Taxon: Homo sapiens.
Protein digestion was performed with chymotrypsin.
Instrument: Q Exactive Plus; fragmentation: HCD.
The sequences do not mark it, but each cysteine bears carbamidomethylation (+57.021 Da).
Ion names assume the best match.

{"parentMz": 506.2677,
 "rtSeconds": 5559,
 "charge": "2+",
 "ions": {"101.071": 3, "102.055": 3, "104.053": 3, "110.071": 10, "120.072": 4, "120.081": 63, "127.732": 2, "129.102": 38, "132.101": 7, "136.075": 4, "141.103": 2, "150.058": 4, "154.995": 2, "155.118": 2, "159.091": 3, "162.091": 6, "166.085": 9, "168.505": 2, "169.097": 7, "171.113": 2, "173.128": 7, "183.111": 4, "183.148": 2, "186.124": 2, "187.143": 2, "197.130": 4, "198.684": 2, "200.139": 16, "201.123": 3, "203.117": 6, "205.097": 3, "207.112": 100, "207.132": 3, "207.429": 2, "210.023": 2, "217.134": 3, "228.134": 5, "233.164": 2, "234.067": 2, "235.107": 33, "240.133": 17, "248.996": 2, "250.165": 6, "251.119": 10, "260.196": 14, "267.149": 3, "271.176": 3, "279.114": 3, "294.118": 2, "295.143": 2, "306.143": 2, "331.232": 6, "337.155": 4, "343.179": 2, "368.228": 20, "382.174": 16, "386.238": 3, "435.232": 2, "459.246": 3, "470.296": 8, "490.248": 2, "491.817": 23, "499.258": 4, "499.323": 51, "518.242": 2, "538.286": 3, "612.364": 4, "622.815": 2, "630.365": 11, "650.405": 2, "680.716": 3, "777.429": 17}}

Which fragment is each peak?
132.101 (y1), 260.196 (y2), 331.232 (y3), 499.323 (y5), 250.165 (y5^2+), 630.365 (y6), 777.429 (y7), 235.107 (b2), 382.174 (b3), 207.112 (a2), 141.103 (PA-CO internal), 169.097 (PA internal), 200.139 (AK internal), 240.133 (PAA internal), 251.119 (FM-CO internal), 267.149 (FF-CO internal), 271.176 (AAK internal), 279.114 (FM internal), 295.143 (FF internal), 368.228 (PAAK internal), 104.053 (imm(M)), 120.081 (imm(F))

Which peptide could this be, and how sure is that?
SFFMPAAKL [0.99]

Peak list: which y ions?
y1, y2, y3, y5, y6 and y7.

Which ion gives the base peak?
The ion a2 accounts for m/z 207.112: the first 2 residues (SF), charge 1+, minus CO.

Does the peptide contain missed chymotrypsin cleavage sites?
2 missed, following F2 and F3.